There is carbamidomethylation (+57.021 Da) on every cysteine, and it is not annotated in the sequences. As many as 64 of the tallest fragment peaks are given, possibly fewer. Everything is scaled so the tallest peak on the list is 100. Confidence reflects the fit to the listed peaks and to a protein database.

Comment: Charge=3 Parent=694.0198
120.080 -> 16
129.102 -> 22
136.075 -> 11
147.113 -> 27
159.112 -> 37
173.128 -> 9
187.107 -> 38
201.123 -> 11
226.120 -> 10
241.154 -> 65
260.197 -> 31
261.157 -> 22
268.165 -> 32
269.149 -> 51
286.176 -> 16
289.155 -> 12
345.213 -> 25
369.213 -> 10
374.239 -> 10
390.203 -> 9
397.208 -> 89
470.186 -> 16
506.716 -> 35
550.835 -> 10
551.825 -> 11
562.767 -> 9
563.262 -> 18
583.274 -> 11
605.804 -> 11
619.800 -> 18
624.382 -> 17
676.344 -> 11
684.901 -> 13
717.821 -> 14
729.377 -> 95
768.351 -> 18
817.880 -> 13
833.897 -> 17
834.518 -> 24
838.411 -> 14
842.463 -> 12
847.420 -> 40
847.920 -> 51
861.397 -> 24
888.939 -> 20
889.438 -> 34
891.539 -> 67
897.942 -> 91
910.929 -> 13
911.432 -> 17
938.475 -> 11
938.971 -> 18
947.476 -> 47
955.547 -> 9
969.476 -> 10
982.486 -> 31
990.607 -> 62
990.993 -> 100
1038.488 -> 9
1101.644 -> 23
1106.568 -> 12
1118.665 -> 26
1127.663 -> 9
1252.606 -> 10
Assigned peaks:
  147.113 y1
  260.197 y2
  729.377 y6
  842.463 y7
  955.547 y8
  847.420 y15^2
  897.942 y16^2
  947.476 y17^2
  990.993 y18^2
  187.107 b2
  286.176 b3
  129.102 y1-H2O
  838.411 y15-H2O^2
  888.939 y16-H2O^2
  938.475 y17-H2O^2
  938.971 y17-NH3^2
  982.486 y18-NH3^2
  268.165 b3-H2O
  369.213 b4-H2O
  159.112 a2
  173.128 int. VT-CO
  201.123 int. VT
  226.120 int. PQ
  470.186 int. PQED
  583.274 int. PQEDL
  847.920 y15^2 M+1
  889.438 y16-H2O^2 M+1
Proposed peptide: VSVTGSIQSDILIPQEDLK with a calcium ion in place of two protons (+37.947 Da) (unlocalised) - highly likely
Precursor neutral mass: 2079.038 Da

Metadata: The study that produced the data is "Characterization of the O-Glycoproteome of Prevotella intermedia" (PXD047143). The biological material was derived from Prevotella intermedia ATCC 25611 = DSM 20706. Experimental condition: strain: ATCC 25611. Enzyme used for proteolysis: trypsin. The peptides were measured on Orbitrap Fusion Lumos.